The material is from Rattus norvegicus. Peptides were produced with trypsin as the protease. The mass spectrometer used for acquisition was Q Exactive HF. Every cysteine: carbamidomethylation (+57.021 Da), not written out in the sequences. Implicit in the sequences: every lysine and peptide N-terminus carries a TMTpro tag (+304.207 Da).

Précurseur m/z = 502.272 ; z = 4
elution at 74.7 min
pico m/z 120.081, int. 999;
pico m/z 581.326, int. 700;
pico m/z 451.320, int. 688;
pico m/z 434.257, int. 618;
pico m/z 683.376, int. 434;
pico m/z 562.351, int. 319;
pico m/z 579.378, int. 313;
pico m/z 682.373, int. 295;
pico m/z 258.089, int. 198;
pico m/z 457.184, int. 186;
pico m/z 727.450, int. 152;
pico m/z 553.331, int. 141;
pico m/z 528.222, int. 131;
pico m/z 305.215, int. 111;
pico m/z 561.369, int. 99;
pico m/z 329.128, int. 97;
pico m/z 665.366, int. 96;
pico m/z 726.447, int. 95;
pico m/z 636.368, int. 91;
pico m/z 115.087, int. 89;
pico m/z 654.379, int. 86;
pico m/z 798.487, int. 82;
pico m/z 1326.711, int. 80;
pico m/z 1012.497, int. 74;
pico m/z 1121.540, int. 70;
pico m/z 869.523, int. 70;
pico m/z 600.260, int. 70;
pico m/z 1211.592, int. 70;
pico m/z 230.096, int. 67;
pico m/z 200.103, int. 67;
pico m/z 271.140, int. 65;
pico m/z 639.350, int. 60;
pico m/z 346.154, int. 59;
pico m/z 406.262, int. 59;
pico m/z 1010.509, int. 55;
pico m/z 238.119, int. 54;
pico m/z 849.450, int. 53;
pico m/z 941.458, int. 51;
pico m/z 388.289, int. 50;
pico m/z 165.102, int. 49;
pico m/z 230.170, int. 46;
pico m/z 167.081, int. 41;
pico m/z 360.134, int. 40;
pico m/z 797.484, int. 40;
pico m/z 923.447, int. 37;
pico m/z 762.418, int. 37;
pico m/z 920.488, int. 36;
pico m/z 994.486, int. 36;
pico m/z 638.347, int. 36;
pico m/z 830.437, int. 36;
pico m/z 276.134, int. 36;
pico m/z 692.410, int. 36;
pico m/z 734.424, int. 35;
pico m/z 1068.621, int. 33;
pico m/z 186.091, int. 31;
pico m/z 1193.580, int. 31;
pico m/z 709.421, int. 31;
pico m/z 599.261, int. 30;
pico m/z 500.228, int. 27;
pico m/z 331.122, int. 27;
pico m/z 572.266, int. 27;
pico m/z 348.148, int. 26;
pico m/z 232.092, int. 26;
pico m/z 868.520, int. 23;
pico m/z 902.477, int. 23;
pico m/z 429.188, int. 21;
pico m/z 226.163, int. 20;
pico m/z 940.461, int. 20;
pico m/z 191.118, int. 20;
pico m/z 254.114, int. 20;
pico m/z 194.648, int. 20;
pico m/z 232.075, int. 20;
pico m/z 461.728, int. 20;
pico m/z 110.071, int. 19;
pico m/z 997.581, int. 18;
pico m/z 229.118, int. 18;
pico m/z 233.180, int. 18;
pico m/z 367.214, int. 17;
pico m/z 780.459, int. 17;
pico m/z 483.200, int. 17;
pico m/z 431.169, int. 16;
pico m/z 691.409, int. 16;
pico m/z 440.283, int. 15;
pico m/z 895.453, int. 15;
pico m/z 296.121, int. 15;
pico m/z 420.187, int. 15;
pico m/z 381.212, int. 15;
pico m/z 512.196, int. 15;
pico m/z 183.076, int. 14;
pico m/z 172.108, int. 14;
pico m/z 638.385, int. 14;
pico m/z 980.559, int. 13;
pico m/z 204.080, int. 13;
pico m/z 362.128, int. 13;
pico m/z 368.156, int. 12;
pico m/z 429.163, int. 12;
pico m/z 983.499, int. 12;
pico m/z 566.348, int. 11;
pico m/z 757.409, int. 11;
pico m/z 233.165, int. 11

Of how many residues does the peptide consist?
A total of 12 residues.

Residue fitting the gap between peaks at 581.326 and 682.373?
The interval measures 101.047 and matches threonine (T), residue mass 101.048.

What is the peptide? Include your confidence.
EFTPCAQAAFQK [near certain]

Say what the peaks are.
imm(F) 120.081, int(AQ-CO) 172.108, int(AQ) 200.103, int(CA-CO) 204.080, y1++ 226.163, int(PC-CO) 230.096, int(CA) 232.075, int(PC) 258.089, int(AQA) 271.140, int(FQ) 276.134, intact tag 305.215, int(PCA) 329.128, int(CAQ) 360.134, a1 406.262, int(CAQA) 431.169, b1 434.257, y1 451.320, int(PCAQ) 457.184, int(PCAQA) 528.222, a2 553.331, y2-H2O 561.369, y2-NH3 562.351, y2 579.378, b2 581.326, int(PCAQAA) 599.261, a3 654.379, b3 682.373, y3-NH3 709.421, y3 726.447, y4-NH3 780.459, y4 797.484, y5 868.520

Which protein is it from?
Hemoglobin subunit beta-2 (P11517), residues 122 to 133; number of other genes with the same peptide: 1.

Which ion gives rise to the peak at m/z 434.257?
The m/z 434.257 peak is b1, meaning the first residue (E), charge 1+.

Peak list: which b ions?
b1, b2 and b3.

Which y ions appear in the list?
y1, y2, y3, y4 and y5.